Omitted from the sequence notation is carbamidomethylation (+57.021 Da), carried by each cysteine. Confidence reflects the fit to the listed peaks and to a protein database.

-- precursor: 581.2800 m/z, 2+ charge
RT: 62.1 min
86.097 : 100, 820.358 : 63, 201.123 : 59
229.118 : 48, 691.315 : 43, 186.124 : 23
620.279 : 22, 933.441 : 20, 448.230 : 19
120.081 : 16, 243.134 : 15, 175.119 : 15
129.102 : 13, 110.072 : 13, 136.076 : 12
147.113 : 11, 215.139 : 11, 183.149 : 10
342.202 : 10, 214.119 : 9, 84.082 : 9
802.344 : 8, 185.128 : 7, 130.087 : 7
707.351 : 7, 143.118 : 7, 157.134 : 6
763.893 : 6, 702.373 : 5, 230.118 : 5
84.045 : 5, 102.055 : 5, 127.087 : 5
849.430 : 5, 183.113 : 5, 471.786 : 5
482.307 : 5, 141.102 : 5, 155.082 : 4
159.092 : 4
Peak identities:
y1 175.12
y3 448.23
y5 620.28
y6 691.32
y7 820.36
y8 933.44
b2 229.12
b3 342.20
y7-18 802.34
a2 201.12
internal-IE-28 215.14
internal-IE 243.13
Imm-E-18 84.05
Imm-L/I 86.10
Imm-E 102.06
Imm-W 159.09
Proposed peptides:
- DLIEAGDSWR | 99%
Calculated mass: 1160.5462 Da | Source protein: FAD-binding protein (F7D13_13875, A0ABX6ENP6) | Protein positions: 268-277 | Precursor neutral mass: 1160.545 Da | Residues the ladder does not order: D1-L2, G6-D7, S8-W9

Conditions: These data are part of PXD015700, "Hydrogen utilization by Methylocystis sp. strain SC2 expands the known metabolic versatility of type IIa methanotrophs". The sample originates from Methylocystis hydrogenophila. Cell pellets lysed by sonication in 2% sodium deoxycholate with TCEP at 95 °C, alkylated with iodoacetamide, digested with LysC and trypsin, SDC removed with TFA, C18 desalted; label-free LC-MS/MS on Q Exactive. Digestion protease: trypsin. Run on Q Exactive.